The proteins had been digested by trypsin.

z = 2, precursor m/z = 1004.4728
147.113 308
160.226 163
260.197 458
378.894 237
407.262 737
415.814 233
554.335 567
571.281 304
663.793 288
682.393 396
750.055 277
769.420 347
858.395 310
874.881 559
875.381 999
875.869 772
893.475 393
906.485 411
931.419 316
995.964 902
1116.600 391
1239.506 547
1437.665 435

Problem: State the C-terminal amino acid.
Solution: It is lysine (K).

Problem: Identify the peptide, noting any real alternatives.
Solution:
- KAEQNC[+57.0215]QENHSQFFIK (confidence 99%)

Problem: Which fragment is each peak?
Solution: 147.113 = y1; 260.197 = y2; 407.262 = y3; 554.335 = y4; 571.281 = b5; 682.393 = y5; 769.420 = y6; 874.881 = b14++; 875.381 = b14++ 13C; 906.485 = y7; 931.419 = b15++; 995.964 = parent-NH3++; 1239.506 = b10; 1437.665 = y11

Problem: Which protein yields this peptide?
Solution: DUF874 family protein (HPATCC43504_00315, A0AAD1DDM3, Helicobacter pylori), residues 194 to 209; the same sequence is also encoded elsewhere (other genes: 3).